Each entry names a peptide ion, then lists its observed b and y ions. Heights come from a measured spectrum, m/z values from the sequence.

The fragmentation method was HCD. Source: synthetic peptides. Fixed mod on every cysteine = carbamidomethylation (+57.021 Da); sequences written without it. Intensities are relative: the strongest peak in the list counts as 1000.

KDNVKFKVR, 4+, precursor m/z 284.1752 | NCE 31
175.1190;1000 y1|201.6448;31 y3++|244.1292;78 b2|274.1874;984 y2|275.1790;203 y4++
339.2265;328 y5++|388.7607;172 y6++|402.2823;609 y3|445.7822;47 y7++|549.3508;719 y4
677.4457;156 y5|776.5141;47 y6

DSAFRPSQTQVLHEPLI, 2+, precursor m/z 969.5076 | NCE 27
245.1860;30 y2|342.2387;200 y3|471.2813;40 y4|559.7649;20 b10++|577.2729;30 b5
608.3402;80 y5|609.2991;40 b11++|665.8411;20 b12++|721.4243;40 y6|734.3706;260 b13++
798.8919;1000 b14++|847.4183;80 b15++|903.9603;230 b16++|911.9941;110 y16++|990.4639;10 b9
1118.5225;20 b10|1217.5909;50 b11|1330.6750;110 b12|1361.7423;10 y12|1467.7339;40 b13
1596.7765;30 b14

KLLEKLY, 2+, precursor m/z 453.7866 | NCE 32
182.0812;725 y1|242.1863;225 b2|295.1652;225 y2|355.2704;100 b3|363.2496;100 b6++
423.2602;425 y3|484.3130;1000 b4|552.3028;175 y4|612.4079;350 b5|665.3868;375 y5
725.4920;175 b6|778.4709;250 y6

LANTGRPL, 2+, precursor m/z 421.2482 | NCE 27
132.1019;160 y1|185.1284;350 b2|229.1547;60 y2|299.1714;60 b3|329.1876;190 y6++
355.7008;70 b7++|442.2773;210 y4|543.3250;280 y5|613.3416;60 b6|657.3679;1000 y6
728.4050;360 y7

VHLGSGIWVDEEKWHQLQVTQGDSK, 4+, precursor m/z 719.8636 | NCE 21
234.1448;200 y2|237.1346;400 b2|843.0786;400 y22+++|843.4276;600 b22+++|880.7733;1000 y23+++
881.7698;800 b23+++|964.4609;200 y16++

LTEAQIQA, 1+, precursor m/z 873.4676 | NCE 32
215.1390;410 b2|218.1135;400 y2|331.1976;180 y3|344.1816;350 b3|415.2187;820 b4
543.2773;1000 b5|656.3614;440 b6

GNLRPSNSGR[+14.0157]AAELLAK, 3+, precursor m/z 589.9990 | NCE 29
147.1128;470 y1|172.0717;30 b2|218.1499;400 y2|285.1557;10 b3|331.2340;50 y3
441.2568;60 b4|444.3181;80 y4|527.2811;20 b10++|598.3182;10 b12++|662.8395;620 b13++
664.3701;200 y13++|715.4349;10 y7|719.3815;790 b14++|739.3846;20 b7|775.9235;1000 b15++
811.4421;920 b16++|883.4380;20 b9

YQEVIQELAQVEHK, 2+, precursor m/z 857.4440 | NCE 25
147.1128;80 y1|284.1717;320 y2|292.1292;1000 b2|413.2143;330 y3|421.1718;970 b3
512.2827;290 y4|520.2402;840 b4|541.2855;10 y9++|597.8275;50 y10++|633.3243;320 b5
640.3413;280 y5|647.3617;90 y11++|711.3784;530 y6|711.8830;450 y12++|761.3828;130 b6
775.9123;170 y13++|784.3912;50 b13++|824.4625;420 y7|890.4254;190 b7|953.5051;530 y8
1003.5095;140 b8|1074.5466;130 b9|1081.5636;910 y9|1194.6477;960 y10|1202.6052;90 b10
1293.7162;350 y11|1301.6736;100 b11|1422.7587;480 y12|1430.7162;50 b12|1567.7751;40 b13

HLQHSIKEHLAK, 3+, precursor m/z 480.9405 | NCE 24
147.1128;340 y1|218.1499;240 y2|251.1503;250 b2|258.6375;120 b4++|299.1714;20 y5++
302.1535;300 b5++|331.2340;70 y3|358.6956;130 b6++|363.2189;70 y6++|379.2088;60 b3
422.7430;90 b7++|463.2769;250 y8++|468.2929;80 y4|487.2643;90 b8++|516.2678;150 b4
531.8063;60 y9++|555.7938;150 b9++|595.8356;310 y10++|597.3355;170 y5|612.3358;490 b10++
647.8544;1000 b11++|652.3777;500 y11++|716.3839;80 b6|725.4304;280 y6|838.5145;90 y7
925.5466;80 y8

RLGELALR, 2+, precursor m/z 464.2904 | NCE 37
175.1190;1000 y1|270.1924;30 b2|288.2030;50 y2|320.6925;10 b6++|327.2139;20 b3
359.2401;70 y3|472.3242;260 y4|569.3406;380 b5|601.3668;40 y5|640.3777;740 b6
658.3882;550 y6|753.4617;170 b7|771.4723;460 y7

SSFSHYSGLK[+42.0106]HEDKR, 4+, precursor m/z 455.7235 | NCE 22
175.0713;130 b2|303.2139;60 y2|425.5544;20 y10+++|471.2408;80 y11+++|500.2514;170 y12+++
512.7803;30 y8++|549.2742;1000 y13+++|556.2964;50 y9++|578.2849;340 y14+++|637.8280;50 y10++
706.3575;20 y11++|749.8735;20 y12++

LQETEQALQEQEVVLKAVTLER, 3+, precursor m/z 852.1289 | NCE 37
175.1190;460 y1|242.1499;1000 b2|304.1616;90 y2|371.1925;220 b3|417.2456;100 y3
518.2933;310 y4|617.3617;250 y5|688.3988;850 y6|757.4329;130 y13++|816.4938;620 y7
821.4622;80 y14++|878.0042;60 y15++|913.5227;90 y16++|929.5778;880 y8|1028.6462;840 y9
1127.7147;460 y10|1256.7573;480 y11|1384.8158;320 y12|1513.8584;410 y13|1641.9170;230 y14
1755.0011;110 y15